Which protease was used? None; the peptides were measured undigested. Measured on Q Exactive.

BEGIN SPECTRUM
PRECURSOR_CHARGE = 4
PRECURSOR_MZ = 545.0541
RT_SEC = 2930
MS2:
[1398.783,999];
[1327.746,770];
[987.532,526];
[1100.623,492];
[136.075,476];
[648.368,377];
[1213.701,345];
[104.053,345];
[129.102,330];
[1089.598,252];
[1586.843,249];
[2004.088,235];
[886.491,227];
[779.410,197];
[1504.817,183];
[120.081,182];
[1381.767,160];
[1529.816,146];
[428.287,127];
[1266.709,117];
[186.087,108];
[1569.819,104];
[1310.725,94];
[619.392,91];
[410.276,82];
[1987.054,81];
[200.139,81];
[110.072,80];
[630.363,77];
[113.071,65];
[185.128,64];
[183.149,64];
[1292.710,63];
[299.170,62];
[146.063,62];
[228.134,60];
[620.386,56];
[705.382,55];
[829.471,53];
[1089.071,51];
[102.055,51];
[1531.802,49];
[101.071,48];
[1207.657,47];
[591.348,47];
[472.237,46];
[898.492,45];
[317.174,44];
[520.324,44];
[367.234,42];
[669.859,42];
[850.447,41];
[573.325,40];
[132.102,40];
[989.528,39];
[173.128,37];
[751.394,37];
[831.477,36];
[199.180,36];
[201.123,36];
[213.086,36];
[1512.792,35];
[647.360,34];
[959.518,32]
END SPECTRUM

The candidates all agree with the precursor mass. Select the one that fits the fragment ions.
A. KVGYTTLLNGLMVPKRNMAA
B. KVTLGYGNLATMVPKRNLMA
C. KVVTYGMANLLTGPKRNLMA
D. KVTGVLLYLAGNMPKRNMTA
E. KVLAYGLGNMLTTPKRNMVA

Answer: C
b and y ion matches: 2 for A, 1 for B, 14 for C, 0 for D and 0 for E.

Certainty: 0.99
Interpreted peaks: 104.05 is imm M, 136.08 is imm Y, 173.13 is int. VT-28, 186.09 is int. AN, 200.14 is int. NL-28, 201.12 is int. VT, 228.13 is int. NL, 299.17 is int. ANL, 410.28 is b4-18, 428.29 is b4, 591.35 is b5, 630.36 is b6-18, 648.37 is b6, 779.41 is b7, 829.47 is y7, 850.45 is b8, 886.49 is y8, 987.53 is y9, 1100.62 is y10, 1213.70 is y11, 1310.73 is y12-17, 1327.75 is y12, 1381.77 is y13-17, 1398.78 is y13, 1512.79 is y14-17, 1529.82 is y14, 1569.82 is y15-17, 1586.84 is y15